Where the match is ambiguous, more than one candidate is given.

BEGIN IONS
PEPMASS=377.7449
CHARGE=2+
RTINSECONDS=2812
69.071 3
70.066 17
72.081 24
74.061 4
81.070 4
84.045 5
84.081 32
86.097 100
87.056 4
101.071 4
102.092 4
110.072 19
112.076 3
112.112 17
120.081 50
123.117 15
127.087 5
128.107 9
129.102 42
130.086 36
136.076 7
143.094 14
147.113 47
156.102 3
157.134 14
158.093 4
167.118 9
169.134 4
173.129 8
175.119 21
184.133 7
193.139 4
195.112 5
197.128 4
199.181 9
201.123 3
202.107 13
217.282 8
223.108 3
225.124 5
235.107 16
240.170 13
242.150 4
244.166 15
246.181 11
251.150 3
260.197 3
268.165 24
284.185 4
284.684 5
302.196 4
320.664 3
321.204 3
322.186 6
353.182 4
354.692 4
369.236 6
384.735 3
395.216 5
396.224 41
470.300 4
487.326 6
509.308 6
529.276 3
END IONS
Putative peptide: (ac)-KPGALVK
Certainty: likely, 80%
Observed mass: 753.475 Da
Fragment annotation:
m/z 147.113: y1
m/z 246.181: y2
m/z 487.326: y5
m/z 244.166: y5++
m/z 268.165: b2
m/z 396.224: b4
m/z 509.308: b5
m/z 129.102: y1-H2O
m/z 130.086: y1-NH3
m/z 470.300: y5-NH3
m/z 240.170: a2
m/z 242.150: GAL internal
m/z 70.066: imm(P)
m/z 72.081: imm(V)
m/z 84.081: imm(K-NH3)
m/z 86.097: imm(L/I)

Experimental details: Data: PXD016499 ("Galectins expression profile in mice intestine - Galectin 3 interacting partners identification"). This sample is of Mus musculus origin. Sample conditions: strain: C57BL/6; material: jejunum enterocytes. enzyme=trypsin. The spectra were recorded with HCD fragmentation.